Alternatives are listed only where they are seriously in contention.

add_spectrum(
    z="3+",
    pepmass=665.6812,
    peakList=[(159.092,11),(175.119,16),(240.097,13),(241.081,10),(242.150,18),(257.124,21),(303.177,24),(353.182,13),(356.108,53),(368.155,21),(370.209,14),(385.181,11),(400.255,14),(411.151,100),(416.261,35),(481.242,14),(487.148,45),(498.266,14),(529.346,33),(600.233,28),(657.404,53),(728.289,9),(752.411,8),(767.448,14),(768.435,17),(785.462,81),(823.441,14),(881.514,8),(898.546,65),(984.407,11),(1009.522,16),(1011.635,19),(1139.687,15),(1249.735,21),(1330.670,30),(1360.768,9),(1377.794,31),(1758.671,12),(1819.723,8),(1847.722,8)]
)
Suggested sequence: [Gln->pyro-Glu]-QEDMLQQQILQQLIQR (0.99)
Mods: cyclisation to pyroglutamate on the N-terminus
Elemental formula: C85H143N25O28S
Calculated monoisotopic mass: 1994.0255 Da
Precursor error: -1.9 ppm
Matched intensity: 63%
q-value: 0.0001
Neutral mass: 1994.022 Da
Order not shown by the fragments: Q1-E2
Fragment assignments: y1 (175.119), y2 (303.177), y3 (416.261), y4 (529.346), y5 (657.404), y6 (785.462), y7 (898.546), y8 (1011.635), y9 (1139.687), b2 (241.081), b3 (356.108), b4 (487.148), b5 (600.233), b6 (728.289), b8 (984.407), y6-NH3 (768.435), y7-NH3 (881.514), int LQ (242.150), int QQ (257.124), int LQQ (370.209), int QQQ (385.181), int LQQQ (498.266)

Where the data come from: The biological source of the sample is Arabidopsis thaliana. Sample details: strain: Col-0; material: root; treatment: biotin 150 µM, 1 h; extract: streptavidin pull-down of biotinylated proteins. Proteins were subjected to digestion with trypsin. Note that the instrument was Q Exactive HF. Peaks come from MaxQuant's processed lists, in which most multiply charged fragments are given as 1+.